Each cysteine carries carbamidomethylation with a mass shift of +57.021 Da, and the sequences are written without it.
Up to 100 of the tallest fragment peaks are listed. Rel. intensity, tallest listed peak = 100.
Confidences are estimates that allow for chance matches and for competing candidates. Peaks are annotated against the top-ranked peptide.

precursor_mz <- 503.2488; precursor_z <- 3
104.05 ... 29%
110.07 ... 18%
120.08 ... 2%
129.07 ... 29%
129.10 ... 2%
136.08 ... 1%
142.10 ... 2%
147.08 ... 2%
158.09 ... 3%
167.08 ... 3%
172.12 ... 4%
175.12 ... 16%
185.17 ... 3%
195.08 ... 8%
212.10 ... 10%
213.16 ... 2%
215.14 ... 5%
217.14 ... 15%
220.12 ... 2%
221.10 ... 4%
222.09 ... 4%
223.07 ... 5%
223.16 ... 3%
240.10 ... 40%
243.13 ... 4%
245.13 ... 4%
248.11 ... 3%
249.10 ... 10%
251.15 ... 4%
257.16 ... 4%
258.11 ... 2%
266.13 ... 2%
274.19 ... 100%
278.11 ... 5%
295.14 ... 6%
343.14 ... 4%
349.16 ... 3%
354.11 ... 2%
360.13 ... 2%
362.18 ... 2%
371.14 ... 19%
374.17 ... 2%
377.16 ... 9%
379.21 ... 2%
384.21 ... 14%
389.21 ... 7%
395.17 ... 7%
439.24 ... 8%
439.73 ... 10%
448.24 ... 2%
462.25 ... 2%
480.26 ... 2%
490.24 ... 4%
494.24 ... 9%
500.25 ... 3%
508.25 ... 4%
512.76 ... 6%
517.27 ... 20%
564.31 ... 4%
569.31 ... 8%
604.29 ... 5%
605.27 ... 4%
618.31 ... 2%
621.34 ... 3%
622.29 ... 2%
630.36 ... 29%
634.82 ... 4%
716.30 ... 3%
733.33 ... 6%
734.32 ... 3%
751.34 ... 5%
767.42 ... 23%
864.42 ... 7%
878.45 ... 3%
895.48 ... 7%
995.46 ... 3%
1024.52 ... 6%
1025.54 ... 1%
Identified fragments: {"y1 +R": 175.12, "y2 +V": 274.19, "y3 +D": 389.21, "y4 +Q": 517.27, "y5 +L": 630.36, "y6 +H": 767.42, "y6^2": 384.21, "y7 +Q": 895.48, "y7^2": 448.24, "y8 +E": 1024.52, "y8^2": 512.76, "y9^2 +L": 569.31, "y10^2 +M": 634.82, "b2 +(pyro)-QQ": 240.10, "b3 +M": 371.14, "y1-17": 158.09, "y2-17": 257.16, "y4-17": 500.25, "y7-17": 878.45, "y7-18^2": 439.24, "y7-17^2": 439.73, "b2-18": 222.09, "b2-17": 223.07, "b3-17": 354.11, "a2": 212.10, "a3": 343.14, "int LE-28": 215.14, "int ML-28": 217.14, "int HL-28": 223.16, "int LE": 243.13, "int ML": 245.13, "int HL": 251.15, "int EQ": 258.11, "int QH": 266.13, "int MLE": 374.17, "int EQH-18": 377.16, "int QHL": 379.21, "int EQH": 395.17, "int HLQD": 494.24, "int LEQH": 508.25, "immonium M": 104.05, "immonium H": 110.07, "y8 13C": 1025.54}
Assignment: (pyro)-QQMLEQHLQDVR
Chance of being right: 99%
PTMs: cyclisation to pyroglutamate on the N-terminus
Elemental formula: C63H102N20O21S
Precursor mass error: -0.2 ppm
Explained intensity: 76%
Species: Homo sapiens

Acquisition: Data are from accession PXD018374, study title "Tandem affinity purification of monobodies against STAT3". The biological source of the sample is Homo sapiens. Instrument: Q Exactive.